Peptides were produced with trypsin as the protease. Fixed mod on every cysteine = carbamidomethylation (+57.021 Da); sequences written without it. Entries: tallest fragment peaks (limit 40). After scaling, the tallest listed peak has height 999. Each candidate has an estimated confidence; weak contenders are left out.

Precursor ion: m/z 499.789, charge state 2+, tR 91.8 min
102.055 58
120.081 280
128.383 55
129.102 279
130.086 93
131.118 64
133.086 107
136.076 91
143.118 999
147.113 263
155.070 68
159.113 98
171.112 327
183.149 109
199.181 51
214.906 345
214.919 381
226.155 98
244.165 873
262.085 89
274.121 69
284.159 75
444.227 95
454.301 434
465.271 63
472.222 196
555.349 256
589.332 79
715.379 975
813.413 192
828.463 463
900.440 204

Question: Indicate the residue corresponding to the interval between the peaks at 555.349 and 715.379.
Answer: Taking the difference yields 160.030, in agreement with cysteine (C) with carbamidomethylation, residue mass 160.031.

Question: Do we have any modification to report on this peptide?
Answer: Nope.

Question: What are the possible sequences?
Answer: GLICTPLPK
How sure: 99%

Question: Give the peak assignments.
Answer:
y1-H2O 129.102
y1-NH3 130.086
a2 143.118
y1 147.113
b2 171.112
y2-H2O 226.155
y2 244.165
internal CT 262.085
internal IC 274.121
b4 444.227
y4 454.301
internal ICTP 472.222
y5 555.349
y6 715.379
y7 828.463